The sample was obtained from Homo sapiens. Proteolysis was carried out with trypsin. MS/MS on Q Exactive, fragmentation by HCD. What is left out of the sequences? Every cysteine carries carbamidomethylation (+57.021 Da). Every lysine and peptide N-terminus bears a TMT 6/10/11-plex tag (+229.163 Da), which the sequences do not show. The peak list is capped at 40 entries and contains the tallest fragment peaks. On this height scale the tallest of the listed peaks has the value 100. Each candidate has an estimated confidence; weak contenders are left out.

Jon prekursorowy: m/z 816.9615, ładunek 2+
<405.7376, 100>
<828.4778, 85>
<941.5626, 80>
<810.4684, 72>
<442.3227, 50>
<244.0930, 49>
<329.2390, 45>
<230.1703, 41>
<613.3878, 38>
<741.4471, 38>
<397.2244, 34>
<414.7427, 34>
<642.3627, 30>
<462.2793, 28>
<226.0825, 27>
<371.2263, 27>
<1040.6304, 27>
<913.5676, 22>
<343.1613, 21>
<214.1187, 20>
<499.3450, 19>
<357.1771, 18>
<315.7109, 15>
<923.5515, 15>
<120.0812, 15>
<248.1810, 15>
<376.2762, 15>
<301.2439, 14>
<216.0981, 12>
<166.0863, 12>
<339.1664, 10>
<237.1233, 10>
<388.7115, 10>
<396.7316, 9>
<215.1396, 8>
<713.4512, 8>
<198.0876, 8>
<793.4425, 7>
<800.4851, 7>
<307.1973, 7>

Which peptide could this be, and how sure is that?
VIGNQSLVNELAF - 0.99

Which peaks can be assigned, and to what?
120.0812: immonium F; 166.0863: y1; 198.0876: QS-H2O internal; 214.1187: VN internal; 216.0981: QS internal; 226.0825: NE-H2O internal; 230.1703: whole tag; 237.1233: y2; 244.0930: NE internal; 301.2439: a1; 329.2390: b1; 339.1664: NEL-H2O internal; 343.1613: VNE internal; 357.1771: NEL internal; 442.3227: b2; 499.3450: b3; 613.3878: b4; 713.4512: a5; 741.4471: b5; 800.4851: a6; 810.4684: b6-H2O; 828.4778: b6; 913.5676: a7; 923.5515: b7-H2O; 941.5626: b7; 1040.6304: b8

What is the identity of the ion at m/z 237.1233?
The peak at m/z 237.1233 comes from y2, that is, the last 2 residues (AF), charge 1+.

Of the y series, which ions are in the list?
y1 and y2.

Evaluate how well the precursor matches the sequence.
The error is -0.1 ppm relative to the theoretical m/z of 816.9616.